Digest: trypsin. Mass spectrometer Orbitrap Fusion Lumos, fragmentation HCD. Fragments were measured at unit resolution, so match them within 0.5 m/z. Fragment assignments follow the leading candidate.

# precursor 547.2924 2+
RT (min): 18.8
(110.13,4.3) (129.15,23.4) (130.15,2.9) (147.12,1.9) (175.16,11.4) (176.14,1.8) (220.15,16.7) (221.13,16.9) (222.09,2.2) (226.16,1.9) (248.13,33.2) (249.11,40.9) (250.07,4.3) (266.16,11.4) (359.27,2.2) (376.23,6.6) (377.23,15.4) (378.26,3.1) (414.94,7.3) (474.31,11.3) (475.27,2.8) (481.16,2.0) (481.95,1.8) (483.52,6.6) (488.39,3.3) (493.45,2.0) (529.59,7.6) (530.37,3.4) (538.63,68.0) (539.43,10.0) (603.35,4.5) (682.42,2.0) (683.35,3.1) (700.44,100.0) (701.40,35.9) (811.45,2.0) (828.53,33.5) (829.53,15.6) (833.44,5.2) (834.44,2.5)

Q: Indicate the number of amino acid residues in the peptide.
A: 9 amino acid residues.

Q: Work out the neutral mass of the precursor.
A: Take the m/z, subtract 1.00728, multiply what remains by 2, and you get 1092.570 Da.

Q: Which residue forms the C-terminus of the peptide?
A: Arginine (R).

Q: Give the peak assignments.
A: 175.16 [y1], 474.31 [y4], 700.44 [y6], 828.53 [y7], 414.94 [y7²⁺], 483.52 [y8²⁺], 266.16 [b2], 682.42 [y6-H2O], 683.35 [y6-NH3], 811.45 [y7-NH3], 248.13 [b2-H2O], 249.11 [b2-NH3], 376.23 [b3-H2O], 377.23 [b3-NH3], 538.63 [precursor-H2O²⁺], 110.13 [Imm-H], 378.26 [b3-NH3 13C], 475.27 [y4 13C], 701.40 [y6 13C], 829.53 [y7 13C]

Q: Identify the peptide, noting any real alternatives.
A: QHKPEGLER
Confidence in the match: very strong

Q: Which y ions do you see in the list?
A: y1, y4, y6, y7 and y8.

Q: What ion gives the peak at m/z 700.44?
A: At m/z 700.44 the ion is y6, which denotes the last 6 residues (PEGLER), charge 1+.

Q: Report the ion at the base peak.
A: For m/z 700.44, the assignment is y6: the last 6 residues (PEGLER), charge 1+.